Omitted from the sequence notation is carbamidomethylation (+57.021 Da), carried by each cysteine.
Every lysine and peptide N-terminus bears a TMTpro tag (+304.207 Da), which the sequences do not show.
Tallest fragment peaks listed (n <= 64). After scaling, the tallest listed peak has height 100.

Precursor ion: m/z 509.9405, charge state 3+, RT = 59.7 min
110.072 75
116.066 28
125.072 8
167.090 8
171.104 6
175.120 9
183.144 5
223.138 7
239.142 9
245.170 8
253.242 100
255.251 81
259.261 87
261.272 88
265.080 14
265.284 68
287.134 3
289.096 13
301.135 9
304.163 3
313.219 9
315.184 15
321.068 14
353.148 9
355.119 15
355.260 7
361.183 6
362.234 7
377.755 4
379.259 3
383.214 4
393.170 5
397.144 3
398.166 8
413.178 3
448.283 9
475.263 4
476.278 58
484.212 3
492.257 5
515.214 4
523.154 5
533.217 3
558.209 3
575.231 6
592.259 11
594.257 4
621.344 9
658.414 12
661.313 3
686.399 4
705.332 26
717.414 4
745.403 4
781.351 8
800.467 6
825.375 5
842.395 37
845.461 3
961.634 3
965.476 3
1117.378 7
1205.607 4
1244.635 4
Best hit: GNPLHLCQER
Assignment confidence: 0.99
Chemical formula: C58[13C]7H107N19[15N]2O19S
Calculated monoisotopic mass: 1526.7948 Da
Precursor mass error: +3.2 ppm
Backbone bonds with an ion: 7 of 9
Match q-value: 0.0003
Annotation:
110.072 75 Imm-H
116.066 28 ?
125.072 8 ?
167.090 8 ?
171.104 6 ?
175.120 9 y1
183.144 5 ?
223.138 7 ?
239.142 9 ?
245.170 8 ?
253.242 100 ?
255.251 81 ?
259.261 87 ?
261.272 88 ?
265.080 14 ?
265.284 68 ?
287.134 3 y2-NH3
289.096 13 ?
301.135 9 ?
304.163 3 y2
313.219 9 ?
315.184 15 ?
321.068 14 ?
353.148 9 ?
355.119 15 ?
355.260 7 ?
361.183 6 ?
362.234 7 b1
377.755 4 ?
379.259 3 ?
383.214 4 ?
393.170 5 ?
397.144 3 ?
398.166 8 ?
413.178 3 ?
448.283 9 a2
475.263 4 ?
476.278 58 b2
484.212 3 ?
492.257 5 ?
515.214 4 ?
523.154 5 ?
533.217 3 ?
558.209 3 ?
575.231 6 y4-NH3
592.259 11 y4
594.257 4 ?
621.344 9 ?
658.414 12 ?
661.313 3 ?
686.399 4 ?
705.332 26 y5
717.414 4 ?
745.403 4 ?
781.351 8 ?
800.467 6 ?
825.375 5 y6-NH3
842.395 37 y6
845.461 3 ?
961.634 3 ?
965.476 3 ?
1117.378 7 ?
1205.607 4 ?
1244.635 4 ?

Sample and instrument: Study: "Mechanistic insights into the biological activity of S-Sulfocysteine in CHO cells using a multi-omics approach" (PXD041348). Material from Cricetulus griseus was analysed. Sample conditions: run type: fraction series; strain: CHO-K1 GS; material: cells; extract: tryptic peptides, high pH reversed-phase fraction; fraction: fraction 3. Digestion was done with trypsin. Spectra from timsTOF Pro.